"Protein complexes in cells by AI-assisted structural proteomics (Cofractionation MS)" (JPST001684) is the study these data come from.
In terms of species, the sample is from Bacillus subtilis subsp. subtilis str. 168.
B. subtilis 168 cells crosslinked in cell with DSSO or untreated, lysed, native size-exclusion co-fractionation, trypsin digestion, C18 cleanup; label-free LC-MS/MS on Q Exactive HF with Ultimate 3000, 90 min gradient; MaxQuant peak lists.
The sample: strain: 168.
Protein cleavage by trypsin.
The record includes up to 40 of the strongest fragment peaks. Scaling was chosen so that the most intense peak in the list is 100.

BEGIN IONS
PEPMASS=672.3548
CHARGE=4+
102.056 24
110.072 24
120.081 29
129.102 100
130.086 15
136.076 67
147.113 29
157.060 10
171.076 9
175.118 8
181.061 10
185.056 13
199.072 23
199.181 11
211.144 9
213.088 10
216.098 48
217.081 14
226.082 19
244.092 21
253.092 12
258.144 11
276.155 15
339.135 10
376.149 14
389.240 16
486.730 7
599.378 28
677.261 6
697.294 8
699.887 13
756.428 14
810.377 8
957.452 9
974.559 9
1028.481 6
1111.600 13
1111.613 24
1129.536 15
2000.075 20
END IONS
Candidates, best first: {"NETDVKPDYIISSLHDLFPILEK": 0.90}
Elemental formula: C123H192N28O39 | Theoretical neutral mass: 2685.3901 Da | Mass error: -0.0 ppm | Share of listed intensity explained: 81% | Bonds covered: 10 of 22 | Protein match: Phosphoserine phosphatase (serB, P94512) | Position in protein: 238-260 | Measured neutral mass: 2685.390 Da | Order not shown by the fragments: N1-E2, T3-K6, P7-I10, S12-L14, D16-F18, P19-I20
Fragment assignments: y1+ = 147.11, y2+ = 276.16, y3+ = 389.24, y5+ = 599.38, y8+ = 974.56, y9+ = 1111.61, y12++ = 699.89, y13++ = 756.43, y17+ = 2000.08, b2+ = 244.09, y1-H2O+ = 129.10, y1-NH3+ = 130.09, y2-H2O+ = 258.14, b2-H2O+ = 226.08, a2+ = 216.10, int. TD-H2O = 199.07, int. PI = 211.14, int. PD = 213.09, int. TD = 217.08, int. HD = 253.09, int. PDY = 376.15, immonium E = 102.06, immonium H = 110.07, immonium F = 120.08, immonium Y = 136.08